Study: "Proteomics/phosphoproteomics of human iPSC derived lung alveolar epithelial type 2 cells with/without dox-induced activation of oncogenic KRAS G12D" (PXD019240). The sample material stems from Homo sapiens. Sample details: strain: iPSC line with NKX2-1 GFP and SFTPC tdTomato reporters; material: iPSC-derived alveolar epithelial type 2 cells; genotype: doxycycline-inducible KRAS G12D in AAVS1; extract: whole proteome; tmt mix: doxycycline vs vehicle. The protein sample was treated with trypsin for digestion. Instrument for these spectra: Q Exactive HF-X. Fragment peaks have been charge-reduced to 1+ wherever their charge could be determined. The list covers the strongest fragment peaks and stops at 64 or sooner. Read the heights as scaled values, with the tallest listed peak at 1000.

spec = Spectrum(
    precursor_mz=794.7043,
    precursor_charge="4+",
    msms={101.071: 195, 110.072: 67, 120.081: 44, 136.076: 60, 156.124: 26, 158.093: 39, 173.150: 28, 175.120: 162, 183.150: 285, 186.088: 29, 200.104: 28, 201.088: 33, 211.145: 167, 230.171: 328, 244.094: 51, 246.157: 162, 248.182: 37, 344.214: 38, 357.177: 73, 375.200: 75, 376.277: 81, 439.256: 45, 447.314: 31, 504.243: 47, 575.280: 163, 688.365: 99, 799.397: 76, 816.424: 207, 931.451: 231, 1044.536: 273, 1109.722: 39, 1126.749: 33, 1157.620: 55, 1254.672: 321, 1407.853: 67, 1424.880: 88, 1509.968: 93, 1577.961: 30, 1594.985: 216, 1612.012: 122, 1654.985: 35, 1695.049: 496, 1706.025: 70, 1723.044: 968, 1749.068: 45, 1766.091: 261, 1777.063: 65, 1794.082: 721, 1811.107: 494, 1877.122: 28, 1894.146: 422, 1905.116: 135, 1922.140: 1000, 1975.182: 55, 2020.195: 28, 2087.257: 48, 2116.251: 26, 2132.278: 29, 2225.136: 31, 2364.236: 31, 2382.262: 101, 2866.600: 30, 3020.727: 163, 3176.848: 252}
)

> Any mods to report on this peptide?
Yes, it is modified: a TMT 6/10/11-plex tag on the N-terminus and a TMT 6/10/11-plex tag on K3.

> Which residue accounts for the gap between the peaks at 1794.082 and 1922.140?
Subtraction gives 128.058, which matches the residue mass of glutamine (Q) (128.059).

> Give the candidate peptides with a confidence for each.
1. (tmt)-NIK(tmt)VGRPSNIGQAQPIIDQLAEEAR | 99%

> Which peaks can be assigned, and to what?
b14 = 1922.14, b12 = 1723.04, b13 = 1794.08, a12 = 1695.05, a14 = 1894.15, cleaved tag = 230.17, y11 = 1254.67, internal PI-CO = 183.15, y9 = 1044.54, a13 = 1766.09, y8 = 931.45, b11 = 1594.99, y7 = 816.42, Imm-Q = 101.07, internal PI = 211.15, y5 = 575.28, y2 = 246.16, y1 = 175.12, b14-NH3 = 1905.12, y6 = 688.37, b9 = 1424.88, y7-NH3 = 799.40, y3 = 375.20, internal IDQ = 357.18, b12-NH3 = 1706.03, b9-NH3 = 1407.85, b13-NH3 = 1777.06, y10 = 1157.62, internal DQ = 244.09, y4 = 504.24, internal PIID = 439.26, y1-NH3 = 158.09, b6-NH3 = 1109.72, b1 = 344.21, b6 = 1126.75, internal AE = 201.09, b11-NH3 = 1577.96, internal GQ = 186.09, b16 = 2132.28, internal QA = 200.10

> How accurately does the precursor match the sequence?
The error is +0.1 ppm relative to the theoretical m/z of 794.7042.

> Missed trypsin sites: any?
Total missed: 1 (after K3).

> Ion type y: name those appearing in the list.
y1, y2, y3, y4, y5, y6, y7, y8, y9, y10 and y11.